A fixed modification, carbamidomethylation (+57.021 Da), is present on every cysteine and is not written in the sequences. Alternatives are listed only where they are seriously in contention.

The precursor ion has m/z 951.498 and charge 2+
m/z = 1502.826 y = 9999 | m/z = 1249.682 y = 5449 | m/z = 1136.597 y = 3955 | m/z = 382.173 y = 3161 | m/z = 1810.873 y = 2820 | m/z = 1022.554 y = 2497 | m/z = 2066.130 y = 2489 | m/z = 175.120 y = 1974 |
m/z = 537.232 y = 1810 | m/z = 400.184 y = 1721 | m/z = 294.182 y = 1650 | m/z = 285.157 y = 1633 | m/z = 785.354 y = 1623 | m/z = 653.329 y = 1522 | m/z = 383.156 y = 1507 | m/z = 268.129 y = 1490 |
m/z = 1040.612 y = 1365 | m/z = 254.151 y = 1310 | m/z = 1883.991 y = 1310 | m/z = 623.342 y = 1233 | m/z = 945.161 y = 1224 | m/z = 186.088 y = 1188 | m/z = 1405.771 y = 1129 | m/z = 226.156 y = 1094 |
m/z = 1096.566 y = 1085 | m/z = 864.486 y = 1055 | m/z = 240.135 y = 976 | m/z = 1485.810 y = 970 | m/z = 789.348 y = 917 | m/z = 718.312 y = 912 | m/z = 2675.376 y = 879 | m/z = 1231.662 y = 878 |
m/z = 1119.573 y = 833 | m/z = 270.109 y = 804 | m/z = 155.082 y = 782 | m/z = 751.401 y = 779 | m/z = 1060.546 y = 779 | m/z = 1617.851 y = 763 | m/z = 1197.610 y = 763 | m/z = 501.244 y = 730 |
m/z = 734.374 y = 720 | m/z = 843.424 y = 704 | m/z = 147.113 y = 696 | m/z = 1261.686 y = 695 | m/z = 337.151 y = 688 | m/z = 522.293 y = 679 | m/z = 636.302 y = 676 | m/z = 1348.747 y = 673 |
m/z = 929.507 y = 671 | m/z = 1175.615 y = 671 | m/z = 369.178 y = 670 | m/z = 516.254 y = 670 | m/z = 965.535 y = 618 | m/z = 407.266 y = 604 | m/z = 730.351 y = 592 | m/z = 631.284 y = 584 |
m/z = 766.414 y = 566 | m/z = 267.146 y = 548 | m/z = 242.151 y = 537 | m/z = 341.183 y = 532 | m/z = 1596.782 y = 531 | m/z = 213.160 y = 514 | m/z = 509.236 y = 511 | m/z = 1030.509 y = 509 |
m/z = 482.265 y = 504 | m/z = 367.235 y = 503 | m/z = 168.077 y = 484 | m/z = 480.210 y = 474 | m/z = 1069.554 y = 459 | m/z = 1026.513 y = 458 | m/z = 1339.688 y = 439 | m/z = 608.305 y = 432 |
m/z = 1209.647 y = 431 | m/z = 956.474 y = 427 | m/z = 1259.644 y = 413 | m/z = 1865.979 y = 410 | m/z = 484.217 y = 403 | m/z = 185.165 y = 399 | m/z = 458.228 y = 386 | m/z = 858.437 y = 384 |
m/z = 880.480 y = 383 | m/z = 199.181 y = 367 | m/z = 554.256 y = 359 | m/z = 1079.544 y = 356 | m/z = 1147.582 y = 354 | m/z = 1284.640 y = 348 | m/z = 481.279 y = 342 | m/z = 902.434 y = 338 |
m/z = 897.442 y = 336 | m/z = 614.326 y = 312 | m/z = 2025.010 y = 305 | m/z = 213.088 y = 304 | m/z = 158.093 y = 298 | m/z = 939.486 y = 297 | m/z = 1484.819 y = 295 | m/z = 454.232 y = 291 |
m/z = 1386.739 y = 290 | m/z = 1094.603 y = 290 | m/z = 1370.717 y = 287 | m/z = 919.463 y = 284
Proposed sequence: QGVDPGVLNGTLQTDIFK, probability 0.99
Theoretical neutral mass: 1900.9894 Da
Share of listed intensity explained: 61%
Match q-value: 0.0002
Protein: Methylmalonyl-CoA mutase (scpA2, A0ABY3YYR0)
Location: 176-193
Observed mass: 1900.981 Da
Residues whose order the peaks leave open: Q1-G2
What each peak is: 147.113 -> y1 | 155.082 -> int(PG) | 158.093 -> a2 | 168.077 -> b2-H2O | 185.165 -> int(VL-CO) | 186.088 -> b2 | 213.088 -> int(DP) | 213.160 -> int(VL) | 242.151 -> int(LQ) | 254.151 -> int(PGV) | 267.146 -> b3-H2O | 268.129 -> b3-NH3 | 270.109 -> int(DPG) | 285.157 -> b3 | 294.182 -> y2 | 367.235 -> int(PGVL) | 369.178 -> int(GVDP) | 382.173 -> b4-H2O | 383.156 -> b4-NH3 | 400.184 -> b4 | 407.266 -> y3 | 458.228 -> int(LQTD) | 480.210 -> b5-NH3 | 481.279 -> int(PGVLN) | 522.293 -> y4 | 537.232 -> b6-NH3 | 554.256 -> b6 | 623.342 -> y5 | 636.302 -> b7-NH3 | 653.329 -> b7 | 734.374 -> y6-NH3 | 751.401 -> y6 | 766.414 -> b8 | 864.486 -> y7 | 919.463 -> b10-H2O | 965.535 -> y8 | 1022.554 -> y9 | 1119.573 -> y10-NH3 | 1136.597 -> y10 | 1231.662 -> y11-H2O | 1249.682 -> y11 | 1348.747 -> y12 | 1405.771 -> y13 | 1484.819 -> y14-H2O | 1485.810 -> y14-NH3 | 1502.826 -> y14 | 1617.851 -> y15

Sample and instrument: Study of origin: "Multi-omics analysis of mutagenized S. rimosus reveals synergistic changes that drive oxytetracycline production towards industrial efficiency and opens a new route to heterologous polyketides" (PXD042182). Taxon: Streptomyces rimosus subsp. rimosus. Sample conditions: material: cells. Protease for the digest: trypsin. The instrument used was Q Exactive HF. Fragment peaks have been charge-reduced to 1+ wherever their charge could be determined.